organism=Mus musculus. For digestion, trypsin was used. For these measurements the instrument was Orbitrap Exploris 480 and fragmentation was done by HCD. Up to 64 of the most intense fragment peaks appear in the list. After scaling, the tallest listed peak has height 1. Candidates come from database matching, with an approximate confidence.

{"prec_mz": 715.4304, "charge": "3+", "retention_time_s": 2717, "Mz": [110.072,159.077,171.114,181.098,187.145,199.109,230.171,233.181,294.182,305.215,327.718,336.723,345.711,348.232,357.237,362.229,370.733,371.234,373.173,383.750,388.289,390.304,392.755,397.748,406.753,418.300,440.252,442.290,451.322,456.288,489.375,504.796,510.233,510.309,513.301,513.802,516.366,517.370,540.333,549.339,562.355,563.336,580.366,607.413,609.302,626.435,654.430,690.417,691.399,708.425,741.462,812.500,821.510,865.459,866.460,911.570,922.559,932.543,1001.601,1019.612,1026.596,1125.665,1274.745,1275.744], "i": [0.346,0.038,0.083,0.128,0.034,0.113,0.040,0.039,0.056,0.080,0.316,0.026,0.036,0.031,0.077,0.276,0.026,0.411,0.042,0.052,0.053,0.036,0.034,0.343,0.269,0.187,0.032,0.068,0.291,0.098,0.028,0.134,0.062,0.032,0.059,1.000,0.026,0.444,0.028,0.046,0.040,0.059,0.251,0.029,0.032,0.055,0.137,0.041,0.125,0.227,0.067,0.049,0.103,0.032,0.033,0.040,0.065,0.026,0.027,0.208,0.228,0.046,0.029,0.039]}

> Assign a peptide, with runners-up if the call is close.
#1 (+304.21)-LVHSAVDVPTIQEK(+304.21) - 99%

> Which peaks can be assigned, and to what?
110.072 is imm. H, 159.077 is int. SA, 171.114 is int. AV, 181.098 is int. PT-H2O, 199.109 is int. PT, 305.215 is intact tag, 327.718 is b3++, 345.711 is y3-H2O++, 362.229 is b4-H2O++, 371.234 is b4++, 373.173 is int. SAVD, 390.304 is a1, 397.748 is b5-H2O++, 406.753 is b5++, 418.300 is b1, 440.252 is int. PTIQ, 451.322 is y1, 456.288 is b6++, 489.375 is a2, 504.796 is b7-H2O++, 510.309 is y6++, 513.802 is b7++, 517.370 is b2, 562.355 is y2-H2O, 563.336 is b8++, 580.366 is y2, 626.435 is a3, 654.430 is b3, 690.417 is y3-H2O, 691.399 is y3-NH3, 708.425 is y3, 741.462 is b4, 812.500 is b5, 821.510 is y4, 911.570 is b6, 922.559 is y5, 1001.601 is y6-H2O, 1019.612 is y6, 1026.596 is b7, 1125.665 is b8

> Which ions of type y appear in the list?
y1, y2, y3, y4, y5 and y6.

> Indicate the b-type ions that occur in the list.
b1, b2, b3, b4, b5, b6, b7 and b8.

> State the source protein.
Zinc finger MYND domain-containing protein 11 (Zmynd11, Q8R5C8), residues 191 to 204.